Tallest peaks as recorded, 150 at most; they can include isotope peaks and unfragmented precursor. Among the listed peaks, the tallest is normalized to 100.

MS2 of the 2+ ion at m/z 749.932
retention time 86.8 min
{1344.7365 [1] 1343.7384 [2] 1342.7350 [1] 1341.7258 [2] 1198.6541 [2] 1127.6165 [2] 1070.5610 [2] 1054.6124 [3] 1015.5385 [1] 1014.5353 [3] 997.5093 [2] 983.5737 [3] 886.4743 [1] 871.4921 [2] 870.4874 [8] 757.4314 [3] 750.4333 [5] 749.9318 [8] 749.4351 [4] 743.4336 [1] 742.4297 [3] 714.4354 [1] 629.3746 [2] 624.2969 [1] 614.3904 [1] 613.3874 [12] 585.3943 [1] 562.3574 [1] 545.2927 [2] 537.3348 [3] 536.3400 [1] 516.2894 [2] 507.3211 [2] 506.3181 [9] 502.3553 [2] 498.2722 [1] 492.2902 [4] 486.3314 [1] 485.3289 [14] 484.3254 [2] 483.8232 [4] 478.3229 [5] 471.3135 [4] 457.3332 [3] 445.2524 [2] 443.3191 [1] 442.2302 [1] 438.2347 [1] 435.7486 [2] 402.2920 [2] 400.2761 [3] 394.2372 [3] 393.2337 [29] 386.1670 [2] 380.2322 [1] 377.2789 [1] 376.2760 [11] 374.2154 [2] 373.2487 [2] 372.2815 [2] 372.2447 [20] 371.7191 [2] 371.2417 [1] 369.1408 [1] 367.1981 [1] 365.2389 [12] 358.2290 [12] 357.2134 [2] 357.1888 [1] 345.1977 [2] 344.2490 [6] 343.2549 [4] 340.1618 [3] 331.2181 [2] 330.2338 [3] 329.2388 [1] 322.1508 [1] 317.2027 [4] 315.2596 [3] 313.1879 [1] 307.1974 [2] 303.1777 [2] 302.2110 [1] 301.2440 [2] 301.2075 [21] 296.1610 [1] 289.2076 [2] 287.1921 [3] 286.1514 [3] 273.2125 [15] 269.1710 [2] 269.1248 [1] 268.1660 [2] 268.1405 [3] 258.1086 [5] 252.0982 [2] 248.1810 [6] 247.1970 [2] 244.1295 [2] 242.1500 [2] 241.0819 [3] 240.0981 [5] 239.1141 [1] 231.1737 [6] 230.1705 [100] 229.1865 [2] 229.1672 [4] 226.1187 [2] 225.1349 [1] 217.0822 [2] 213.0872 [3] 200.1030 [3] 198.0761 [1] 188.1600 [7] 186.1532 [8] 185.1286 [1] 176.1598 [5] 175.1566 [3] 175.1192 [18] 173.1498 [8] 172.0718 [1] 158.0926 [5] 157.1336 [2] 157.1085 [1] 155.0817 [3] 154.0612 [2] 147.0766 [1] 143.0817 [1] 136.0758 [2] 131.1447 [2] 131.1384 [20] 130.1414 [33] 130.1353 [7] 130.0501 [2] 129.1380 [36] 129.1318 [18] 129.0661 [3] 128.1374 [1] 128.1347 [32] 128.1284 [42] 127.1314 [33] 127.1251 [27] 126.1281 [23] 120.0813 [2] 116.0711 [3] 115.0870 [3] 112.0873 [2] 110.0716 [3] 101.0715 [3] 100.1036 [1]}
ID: [+229.1629]-AALQEQLAAAQR
Conf.: confident
PTMs: a TMT 6/10/11-plex tag on the N-terminus | Formula: C61[13C]4H112N19[15N]O20 | Share of listed intensity explained: 67% | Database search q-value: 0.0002 | Observed mass: 1497.849 Da | Residues whose order the peaks leave open: none
Fragment assignments: 175.1192 [y1 +R] | 303.1777 [y2 +Q] | 374.2154 [y3 +A] | 445.2524 [y4 +A] | 516.2894 [y5 +A] | 629.3746 [y6 +L] | 757.4314 [y7 +Q] | 886.4743 [y8 +E] | 1014.5353 [y9 +Q] | 1127.6165 [y10 +L] | 1198.6541 [y11 +A] | 301.2075 [b1 +[+229.1629]-A] | 372.2447 [b2 +A] | 485.3289 [b3 +L] | 613.3874 [b4 +Q] | 742.4297 [b5 +E] | 870.4874 [b6 +Q] | 983.5737 [b7 +L] | 1054.6124 [b8 +A] | 157.1085 [y1-H2O] | 158.0926 [y1-NH3] | 286.1514 [y2-NH3] | 357.1888 [y3-NH3] | 997.5093 [y9-NH3] | 273.2125 [a1] | 344.2490 [a2] | 457.3332 [a3] | 585.3943 [a4] | 714.4354 [a5] | 749.9318 [prec 2+] | 313.1879 [internal ALQ] | 386.1670 [internal QEQ] | 442.2302 [internal ALQE] | 101.0715 [imm. Q] | 112.0873 [imm. R-NH3] | 230.1705 [tag ion] | 126.1281 [reporter] | 127.1251 [reporter] | 127.1314 [reporter] | 128.1284 [reporter] | 128.1347 [reporter] | 128.1374 [reporter] | 129.1318 [reporter] | 129.1380 [reporter] | 130.1353 [reporter] | 130.1414 [reporter] | 131.1384 [reporter] | 131.1447 [reporter] | 231.1737 [tag ion iso1] | 302.2110 [b1 iso1] | 373.2487 [b2 iso1] | 486.3314 [b3 iso1] | 614.3904 [b4 iso1] | 743.4336 [b5 iso1] | 750.4333 [prec 2+ iso1] | 871.4921 [b6 iso1] | 1015.5385 [y9 iso1]

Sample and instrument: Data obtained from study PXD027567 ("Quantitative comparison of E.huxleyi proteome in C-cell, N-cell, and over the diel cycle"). Organism of origin: Emiliania huxleyi. Enzyme: trypsin. The instrument in this experiment was Q Exactive HF; ions were fragmented by HCD.